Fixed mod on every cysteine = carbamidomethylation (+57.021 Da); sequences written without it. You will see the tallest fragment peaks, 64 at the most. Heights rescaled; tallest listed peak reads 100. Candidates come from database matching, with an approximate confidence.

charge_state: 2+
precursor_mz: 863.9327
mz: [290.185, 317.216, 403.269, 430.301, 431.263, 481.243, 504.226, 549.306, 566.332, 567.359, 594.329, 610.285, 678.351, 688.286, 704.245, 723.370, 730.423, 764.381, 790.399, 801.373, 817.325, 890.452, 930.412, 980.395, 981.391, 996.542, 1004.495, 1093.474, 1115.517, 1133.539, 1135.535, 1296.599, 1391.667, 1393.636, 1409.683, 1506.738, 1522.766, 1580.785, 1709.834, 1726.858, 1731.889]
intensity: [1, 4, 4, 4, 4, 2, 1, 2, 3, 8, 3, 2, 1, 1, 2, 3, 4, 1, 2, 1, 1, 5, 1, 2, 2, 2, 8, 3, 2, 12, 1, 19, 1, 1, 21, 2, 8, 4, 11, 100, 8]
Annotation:
290.185 a3+
317.216 y3+
403.269 a4+
430.301 y4+
431.263 b4+
566.332 a5+
567.359 y5+
594.329 b5+
723.370 b6+
730.423 y6+
790.399 y13++
890.452 y7+
1004.495 y8+
1115.517 y9-H2O+
1133.539 y9+
1296.599 y10+
1391.667 y11-H2O+
1409.683 y11+
1522.766 y12+
1726.858 precursor+
Rank 1: FGILYENCYHILGK (0.99)
Chemical formula: C81H119N19O21S
Intensity explained: 80%
Cleavages seen: 11 of 13
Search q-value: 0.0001
Protein match: Exportin-5 (Xpo5, Q924C1)
Location: 840-853
Observed mass: 1725.851 Da
Specificity: one end was not made by the enzyme
Stretches of unproven order: L12-K14

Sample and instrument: Material from Mus musculus was analysed. Experimental condition: treatment: proximity-dependent biotinylation of Lima1 interactors; extract: anti-biotin antibody enrichment of biotinylated peptides. The digestion used trypsin. Acquisition instrument: timsTOF Pro. Note that fragments of known charge are reported as if singly charged.